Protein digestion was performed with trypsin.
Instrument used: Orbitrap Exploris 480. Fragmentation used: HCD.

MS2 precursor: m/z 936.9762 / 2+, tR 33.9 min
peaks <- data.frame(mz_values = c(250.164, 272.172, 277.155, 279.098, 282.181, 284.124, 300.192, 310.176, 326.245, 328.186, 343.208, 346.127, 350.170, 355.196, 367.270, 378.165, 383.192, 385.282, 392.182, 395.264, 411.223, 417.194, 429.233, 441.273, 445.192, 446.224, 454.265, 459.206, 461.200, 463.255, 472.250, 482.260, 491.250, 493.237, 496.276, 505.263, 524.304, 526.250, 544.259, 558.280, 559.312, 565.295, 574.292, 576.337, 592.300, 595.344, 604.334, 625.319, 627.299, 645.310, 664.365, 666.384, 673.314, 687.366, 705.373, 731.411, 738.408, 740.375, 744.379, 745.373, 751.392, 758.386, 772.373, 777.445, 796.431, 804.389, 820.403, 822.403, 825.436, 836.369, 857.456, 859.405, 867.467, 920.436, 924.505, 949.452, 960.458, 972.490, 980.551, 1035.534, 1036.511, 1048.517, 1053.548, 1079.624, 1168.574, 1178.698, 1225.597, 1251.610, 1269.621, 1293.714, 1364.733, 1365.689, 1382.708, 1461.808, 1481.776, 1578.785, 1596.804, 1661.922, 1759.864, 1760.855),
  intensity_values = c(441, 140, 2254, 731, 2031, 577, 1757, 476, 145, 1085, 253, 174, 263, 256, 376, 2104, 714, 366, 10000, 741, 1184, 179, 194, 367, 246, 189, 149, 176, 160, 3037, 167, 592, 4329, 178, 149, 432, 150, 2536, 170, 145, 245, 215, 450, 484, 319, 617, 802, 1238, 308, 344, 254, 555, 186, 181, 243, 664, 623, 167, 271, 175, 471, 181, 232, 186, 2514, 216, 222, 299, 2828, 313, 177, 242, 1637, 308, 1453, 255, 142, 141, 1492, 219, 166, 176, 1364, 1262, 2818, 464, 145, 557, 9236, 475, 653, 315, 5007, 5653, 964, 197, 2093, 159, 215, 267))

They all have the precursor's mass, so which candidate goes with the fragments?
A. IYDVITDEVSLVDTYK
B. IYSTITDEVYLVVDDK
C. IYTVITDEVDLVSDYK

Candidate A.

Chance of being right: 0.99
What each peak is:
| m/z | ion |
|---|---|
| 392.182 | b3 |
| 1269.621 | y11 |
| 1382.708 | y12 |
| 491.250 | b4 |
| 463.255 | a4 |
| 825.436 | y7 |
| 1168.574 | y10 |
| 526.250 | y4 |
| 277.155 | b2 |
| 378.165 | int. YDV |
| 1596.804 | y14 |
| 924.505 | y8 |
| 1053.548 | y9 |
| 625.319 | y5 |
| 411.223 | y3 |
| 328.186 | int. DVI |
| 1481.776 | y13 |
| 604.334 | b5 |
| 279.098 | int. YD |
| 738.408 | y6 |
| 1251.610 | y11-H2O |
| 576.337 | a5 |
| 310.176 | y2 |
| 1365.689 | y12-NH3 |
| 1760.855 | y15 isotope |
| 949.452 | b8 |
| 445.192 | int. TDEV |
| 820.403 | b7 |
| 1035.534 | y9-H2O |
| 1759.864 | y15 |
| 1578.785 | y14-H2O |
| 429.233 | int. DVIT |
| 687.366 | b6-H2O |
| 1048.517 | b9 |
| 459.206 | int. ITDE |
| 346.127 | int. TDE |
| 1036.511 | y9-NH3 |
Probable co-eluting peptide: LVSIPADVVLAPQVEAPR, charge 2, m/z 937.54; its peaks: y2 272.172, b3 300.192, y3 343.208, y4 472.250, y7 796.431, y8 867.467, y9 980.551, y10 1079.624, y12 1293.714, y14 1461.808, y16 1661.922